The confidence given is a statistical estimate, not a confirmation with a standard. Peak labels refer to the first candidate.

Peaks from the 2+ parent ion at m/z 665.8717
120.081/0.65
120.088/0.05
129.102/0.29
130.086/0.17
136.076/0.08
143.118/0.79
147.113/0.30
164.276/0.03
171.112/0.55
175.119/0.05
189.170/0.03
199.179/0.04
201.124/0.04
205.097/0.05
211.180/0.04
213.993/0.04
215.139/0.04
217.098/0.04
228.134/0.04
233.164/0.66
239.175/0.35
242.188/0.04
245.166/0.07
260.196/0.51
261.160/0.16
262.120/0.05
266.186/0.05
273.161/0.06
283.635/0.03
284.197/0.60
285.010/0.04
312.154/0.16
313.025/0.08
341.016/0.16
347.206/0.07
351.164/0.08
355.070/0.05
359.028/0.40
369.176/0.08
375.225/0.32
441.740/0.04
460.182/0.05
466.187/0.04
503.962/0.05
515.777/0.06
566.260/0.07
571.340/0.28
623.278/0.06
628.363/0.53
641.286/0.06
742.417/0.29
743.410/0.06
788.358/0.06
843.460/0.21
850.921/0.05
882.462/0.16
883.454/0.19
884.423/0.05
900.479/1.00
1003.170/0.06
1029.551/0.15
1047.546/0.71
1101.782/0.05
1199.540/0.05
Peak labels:
  147.113 y1
  260.196 y2
  375.225 y3
  571.340 y5
  628.363 y6
  742.417 y7
  843.460 y8
  900.479 y9
  1047.546 y10
  171.112 b2
  284.197 b3
  129.102 y1-H2O
  130.086 y1-NH3
  242.188 y2-H2O
  882.462 y9-H2O
  883.454 y9-NH3
  441.740 y9-H2O++
  1029.551 y10-H2O
  266.186 b3-H2O
  143.118 a2
  205.097 int. FG
  233.164 int. IF-CO
  261.160 int. IF
  312.154 int. PVD
  369.176 int. GPVD
  120.081 F immonium
Candidates:
- GIIFGTNGPVDLK (99%)
Chemical formula: C61H99N15O18
Monoisotopic mass: 1329.7293 Da
Precursor error: -0.3 ppm
Backbone bonds with an ion: 10 of 12
From protein: Caspase-3 (CASP3, P42574)
Location: 125-137
Observed mass: 1329.729 Da

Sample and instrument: The sample is from Homo sapiens. The data were collected using HCD fragmentation.